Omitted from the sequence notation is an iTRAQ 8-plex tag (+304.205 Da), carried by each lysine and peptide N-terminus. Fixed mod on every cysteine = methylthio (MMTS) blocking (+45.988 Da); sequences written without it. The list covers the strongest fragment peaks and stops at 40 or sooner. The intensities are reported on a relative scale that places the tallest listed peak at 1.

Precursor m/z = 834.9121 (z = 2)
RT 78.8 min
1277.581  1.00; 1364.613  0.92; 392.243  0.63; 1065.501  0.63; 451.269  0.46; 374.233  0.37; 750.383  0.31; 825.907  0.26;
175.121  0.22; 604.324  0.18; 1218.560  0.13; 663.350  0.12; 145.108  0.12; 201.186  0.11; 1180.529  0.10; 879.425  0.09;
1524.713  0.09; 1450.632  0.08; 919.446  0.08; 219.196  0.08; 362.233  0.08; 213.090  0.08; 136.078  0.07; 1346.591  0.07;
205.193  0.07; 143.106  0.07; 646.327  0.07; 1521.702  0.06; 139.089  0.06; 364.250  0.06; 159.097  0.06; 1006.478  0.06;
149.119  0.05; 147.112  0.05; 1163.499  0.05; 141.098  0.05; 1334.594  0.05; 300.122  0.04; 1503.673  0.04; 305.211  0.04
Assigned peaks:
175.121	y1 +R
451.269	y3 +YL
663.350	y5 +PD
750.383	y6 +S
879.425	y7 +E
1065.501	y8 +W
1180.529	y9 +D
1277.581	y10 +P
392.243	b1 +S
604.324	b3 +PD
919.446	b5 +WE
1006.478	b6 +S
1218.560	b8 +PD
646.327	y5-NH3
1163.499	y9-NH3
364.250	a1
825.907	p-H2O 2+
300.122	internal-SPD
136.078	Y immonium
305.211	whole tag
Interpretation: SPDWESPDYLR (0.99)
Elemental formula: C68[13C]7H109N18[15N]O24

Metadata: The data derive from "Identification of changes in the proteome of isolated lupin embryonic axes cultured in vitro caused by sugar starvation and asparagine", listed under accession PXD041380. The study covers Lupinus albus and Lupinus mutabilis. The study asks how sugar starvation and asparagine feeding change the proteome of lupin embryonic axes, with a focus on lipid breakdown, peroxisomes and autophagy. Embryonic axes of white lupin and Andean lupin were isolated from imbibed seeds and cultured for 96 h in the dark on Heller medium with or without 60 mM sucrose, each with or without 35 mM asparagine. Proteins were compared by multiplexed iTRAQ labelling in three independent experiments. Experimental condition: material: embryonic axes; time: 96 h in vitro culture; medium: Heller medium. The peptides result from digestion with trypsin. What were the spectra measured on? Q Exactive.